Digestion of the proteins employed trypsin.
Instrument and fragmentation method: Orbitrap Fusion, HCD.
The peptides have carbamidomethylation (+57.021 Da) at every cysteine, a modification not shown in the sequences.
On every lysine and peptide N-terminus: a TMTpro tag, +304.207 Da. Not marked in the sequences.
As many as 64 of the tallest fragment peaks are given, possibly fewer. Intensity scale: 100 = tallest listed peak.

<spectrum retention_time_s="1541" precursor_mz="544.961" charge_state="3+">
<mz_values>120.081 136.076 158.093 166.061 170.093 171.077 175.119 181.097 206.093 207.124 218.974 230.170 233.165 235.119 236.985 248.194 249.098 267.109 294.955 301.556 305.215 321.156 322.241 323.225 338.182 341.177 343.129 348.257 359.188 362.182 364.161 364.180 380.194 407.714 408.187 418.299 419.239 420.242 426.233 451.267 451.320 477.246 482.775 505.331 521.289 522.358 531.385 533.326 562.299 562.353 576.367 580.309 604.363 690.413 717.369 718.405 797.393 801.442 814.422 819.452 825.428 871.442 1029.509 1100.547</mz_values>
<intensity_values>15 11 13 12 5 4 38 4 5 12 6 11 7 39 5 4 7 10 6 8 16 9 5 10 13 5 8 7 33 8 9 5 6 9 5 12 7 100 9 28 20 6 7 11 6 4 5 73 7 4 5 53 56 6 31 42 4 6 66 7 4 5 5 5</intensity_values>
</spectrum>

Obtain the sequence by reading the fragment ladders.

The precursor, m/z 544.961 with charge state 3+, has neutral mass 1631.861 Da.

From a start of water plus a proton (19.018), the y ions read from the C-terminal end:
y1 175.119: +156.101 = R
y2 338.182: +163.063 = Y
y3 451.267: +113.085 = L/I
y4 580.309: +129.042 = E
y5 717.369: +137.060 = H
y6 814.422: +97.053 = P
y8 1029.509: +215.087 = tentatively N + T, or Q + S, order unknown
y9 1100.547: +71.038 = A
Last y ion to MH+: 532.32 = tentatively D + L/I, or E + V, after taking off the terminal +304.21, order unknown

Start at 1.007 (a proton) and follow the b series from the N-terminus:
b1 420.242: +419.235 = D with the terminal +304.21
b2 533.326: +113.084 = L/I
b3 604.363: +71.037 = A
b4 718.405: +114.042 = N
b5 819.452: +101.047 = T

Peptide matched to the spectrum: DIANTPHELYR, computed mass 1631.859 Da. The mass differences alone cannot distinguish L from I.

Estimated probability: 99%
Marked peaks: b(1) (420.242), b(2) (533.326), y(6) (814.422), b(3) (604.363), y(4) (580.309), b(4) (718.405), internal-PH (235.119), y(1) (175.119), y(5)++ (359.188), y(5) (717.369), y(3) (451.267), tag ion (305.215), y(2) (338.182), y(1)-NH3 (158.093), internal-PH-CO (207.124), imm(Y) (136.076), a(2) (505.331), internal-HE (267.109), y(6)++ (407.714), y(2)-NH3 (321.156), internal-PHE (364.161), internal-HEL-H2O (362.182), y(4)-H2O (562.299), b(5) (819.452), internal-HE-H2O (249.098), b(5)-H2O (801.442), a(4) (690.413), internal-PHEL (477.246), internal-HEL (380.194), y(9) (1100.547), a(3) (576.367), y(8) (1029.509), y(6)-NH3 (797.393)